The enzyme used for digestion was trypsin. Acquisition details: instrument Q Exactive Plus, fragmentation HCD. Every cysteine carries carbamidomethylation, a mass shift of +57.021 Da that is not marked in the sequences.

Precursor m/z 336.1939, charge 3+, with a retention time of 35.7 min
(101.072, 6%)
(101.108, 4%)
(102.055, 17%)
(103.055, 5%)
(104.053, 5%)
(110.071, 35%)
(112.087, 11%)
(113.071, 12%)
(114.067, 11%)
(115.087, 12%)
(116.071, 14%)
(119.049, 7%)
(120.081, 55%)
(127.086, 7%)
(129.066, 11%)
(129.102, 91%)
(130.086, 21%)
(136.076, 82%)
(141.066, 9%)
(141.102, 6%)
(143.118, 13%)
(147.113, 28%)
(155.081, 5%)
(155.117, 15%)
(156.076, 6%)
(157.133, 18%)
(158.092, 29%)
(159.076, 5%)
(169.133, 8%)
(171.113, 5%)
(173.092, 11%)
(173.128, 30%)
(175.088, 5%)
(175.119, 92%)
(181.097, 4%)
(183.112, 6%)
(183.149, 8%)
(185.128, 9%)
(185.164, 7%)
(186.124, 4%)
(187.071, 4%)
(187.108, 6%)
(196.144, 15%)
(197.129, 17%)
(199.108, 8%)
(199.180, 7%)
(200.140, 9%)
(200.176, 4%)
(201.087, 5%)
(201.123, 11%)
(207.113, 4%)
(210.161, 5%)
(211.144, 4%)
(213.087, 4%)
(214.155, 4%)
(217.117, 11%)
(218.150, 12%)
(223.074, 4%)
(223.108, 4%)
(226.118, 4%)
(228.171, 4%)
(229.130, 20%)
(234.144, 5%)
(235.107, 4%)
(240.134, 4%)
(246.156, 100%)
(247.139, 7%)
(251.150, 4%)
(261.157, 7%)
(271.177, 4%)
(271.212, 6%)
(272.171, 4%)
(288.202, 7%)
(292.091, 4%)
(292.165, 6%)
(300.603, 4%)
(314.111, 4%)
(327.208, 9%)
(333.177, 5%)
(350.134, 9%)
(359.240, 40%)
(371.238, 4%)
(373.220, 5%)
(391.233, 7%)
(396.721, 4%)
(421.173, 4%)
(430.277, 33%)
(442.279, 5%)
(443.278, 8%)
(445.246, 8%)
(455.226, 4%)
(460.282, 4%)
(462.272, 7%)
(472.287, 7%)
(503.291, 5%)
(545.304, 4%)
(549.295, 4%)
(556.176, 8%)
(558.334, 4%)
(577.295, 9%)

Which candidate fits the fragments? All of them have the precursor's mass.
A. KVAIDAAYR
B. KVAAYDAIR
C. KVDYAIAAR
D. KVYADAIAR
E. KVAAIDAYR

Answer: D
Matched b and y ions stand at 2 for A, 4 for B, 5 for C, 9 for D and 2 for E.

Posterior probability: 99%
Ion assignments: y1 (175.119), y2 (246.156), y3 (359.240), y4 (430.277), y5 (545.304), b2 (228.171), b3 (391.233), b4 (462.272), b5 (577.295), y1-NH3 (158.092), y2-NH3 (229.130), b2-H2O (210.161), b2-NH3 (211.144), b3-H2O (373.220), b4-NH3 (445.246), a1 (101.108), a2 (200.176), int YAD (350.134), int YADA (421.173), R-NH3 immonium (112.087), Y immonium (136.076)